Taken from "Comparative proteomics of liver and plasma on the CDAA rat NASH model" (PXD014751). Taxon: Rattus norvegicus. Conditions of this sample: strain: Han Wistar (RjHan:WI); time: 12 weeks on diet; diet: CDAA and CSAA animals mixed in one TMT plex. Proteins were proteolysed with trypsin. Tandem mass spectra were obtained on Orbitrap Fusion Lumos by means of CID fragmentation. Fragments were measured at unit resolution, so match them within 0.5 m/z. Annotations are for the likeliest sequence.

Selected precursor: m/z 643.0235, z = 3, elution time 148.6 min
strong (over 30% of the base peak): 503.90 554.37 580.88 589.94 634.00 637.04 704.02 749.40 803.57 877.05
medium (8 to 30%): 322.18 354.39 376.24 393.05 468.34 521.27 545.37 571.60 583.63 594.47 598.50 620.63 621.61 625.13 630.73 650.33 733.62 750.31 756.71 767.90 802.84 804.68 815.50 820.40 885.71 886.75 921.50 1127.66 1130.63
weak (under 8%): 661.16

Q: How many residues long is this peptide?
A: Residues: 16.

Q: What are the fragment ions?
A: 322.18 y2; 354.39 b5++; 376.24 y3-NH3; 468.34 b7++; 503.90 b8++; 521.27 y4; 545.37 b9-H2O++; 554.37 b9++; 580.88 b10-H2O++; 589.94 b10++; 594.47 b4; 637.04 parent-H2O+++; 650.33 y5; 704.02 b12++; 749.40 y6; 750.31 y6 M+1; 767.90 b13++; 803.57 b14++; 820.40 y7; 877.05 b15++; 921.50 y8

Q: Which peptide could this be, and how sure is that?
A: (tmt)-AHGVLVEATAVEQAFR
Confidence: very high
Other possibilities: none

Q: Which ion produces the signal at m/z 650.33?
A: That peak, m/z 650.33, is y5: the last 5 residues (EQAFR), charge 1+.

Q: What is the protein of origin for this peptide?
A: Haloacid dehalogenase-like hydrolase domain-containing protein 3 (Hdhd3, A6J7V3), residues 35 to 50.

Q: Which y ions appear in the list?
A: y2, y4, y5, y6, y7 and y8.

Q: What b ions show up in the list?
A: b4, b5, b7, b8, b9, b10, b12, b13, b14 and b15.